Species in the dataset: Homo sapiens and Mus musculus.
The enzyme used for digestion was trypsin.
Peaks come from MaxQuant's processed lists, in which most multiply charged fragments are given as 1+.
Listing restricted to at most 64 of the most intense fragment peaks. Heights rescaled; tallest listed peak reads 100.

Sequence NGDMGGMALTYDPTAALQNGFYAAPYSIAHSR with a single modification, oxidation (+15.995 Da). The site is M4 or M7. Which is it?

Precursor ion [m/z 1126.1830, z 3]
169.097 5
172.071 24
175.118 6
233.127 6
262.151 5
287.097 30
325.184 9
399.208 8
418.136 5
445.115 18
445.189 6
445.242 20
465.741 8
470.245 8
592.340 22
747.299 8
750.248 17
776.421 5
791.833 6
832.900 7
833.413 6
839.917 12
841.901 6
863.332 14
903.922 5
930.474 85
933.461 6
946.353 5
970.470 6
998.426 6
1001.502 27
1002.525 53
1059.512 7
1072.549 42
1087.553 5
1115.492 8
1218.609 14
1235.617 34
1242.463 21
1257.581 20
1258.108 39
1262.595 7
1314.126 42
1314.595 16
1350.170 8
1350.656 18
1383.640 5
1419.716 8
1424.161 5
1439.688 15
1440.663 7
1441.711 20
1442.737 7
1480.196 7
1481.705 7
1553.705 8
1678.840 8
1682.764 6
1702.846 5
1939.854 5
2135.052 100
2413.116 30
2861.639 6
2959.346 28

The ion evidence from b_4 at 418.136, y_28++ at 1480.196 and y_28 at 2959.346 matches a modified M7 and not a modification on M4. The modification is on M7: NGDMGGM(ox)ALTYDPTAALQNGFYAAPYSIAHSR.

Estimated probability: 99%
Labelled peaks: internal-AP at 169.097; b_2 at 172.071; y_1 at 175.118; y_2 at 262.151; b_3 at 287.097; y_3 at 399.208; b_4 at 418.136; y_8++ at 465.741; y_4 at 470.245; b_8 at 750.248; y_15-NH3++ at 832.900; y_7 at 833.413; b_9 at 863.332; y_8 at 930.474; y_17++ at 933.461; b_10-H2O at 946.353; y_9 at 1001.502; y_20-NH3++ at 1059.512; y_10 at 1072.549; y_11 at 1235.617; b_12 at 1242.463; y_23++ at 1257.581; y_24++ at 1314.126; y_13 at 1439.688; y_28++ at 1480.196; y_20 at 2135.052; y_22 at 2413.116; y_28 at 2959.346